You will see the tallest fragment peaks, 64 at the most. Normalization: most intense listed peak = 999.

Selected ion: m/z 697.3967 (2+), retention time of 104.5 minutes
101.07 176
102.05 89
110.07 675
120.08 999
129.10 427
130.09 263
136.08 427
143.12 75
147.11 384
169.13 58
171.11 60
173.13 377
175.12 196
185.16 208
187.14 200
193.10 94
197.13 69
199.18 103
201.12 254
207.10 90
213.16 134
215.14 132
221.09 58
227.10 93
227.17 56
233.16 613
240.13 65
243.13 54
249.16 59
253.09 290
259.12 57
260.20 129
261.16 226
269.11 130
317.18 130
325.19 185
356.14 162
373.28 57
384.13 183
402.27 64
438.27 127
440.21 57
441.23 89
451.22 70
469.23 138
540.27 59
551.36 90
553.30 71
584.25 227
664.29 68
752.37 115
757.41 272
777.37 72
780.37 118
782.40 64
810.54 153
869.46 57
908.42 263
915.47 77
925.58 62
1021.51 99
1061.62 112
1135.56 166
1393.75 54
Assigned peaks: imm H (110.07); y1-18 (129.10); y1 (147.11); a2 (173.13); y1-17 (130.09); b8 (908.42); b2 (201.12); b5 (584.25); internal-PVQ (325.19); internal-MHD (384.13); imm Q (101.07); y7 (810.54); b4 (469.23); y2 (260.20); internal-PVQI (438.27); b7 (780.37); a7 (752.37); b9 (1021.51); internal-PVQIL (551.36); a4 (441.23); y8 (925.58); internal-DPVQ (440.21); y3 (373.28)
Candidates, best first:
- SIMHDPVQILIK	almost certain
Modifications: none
Molecular formula: C63H108N16O17S
Error: -0.8 ppm
Matched intensity: 43%
Backbone bonds with an ion: 8 of 11
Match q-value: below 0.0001
Protein match: RNA helicase (G4LXB6)
Residues: 212-223
Protein's organism: Schistosoma mansoni
Precursor neutral mass: 1392.779 Da
Residues whose order the peaks leave open: S1-I2, M3-H4, P6-V7

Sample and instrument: In terms of species, the sample is from Schistosoma mansoni. Sample details: material: male posterior third (back end); time: adult, 45 days after mouse infection; sex: male. Proteins were digested with trypsin.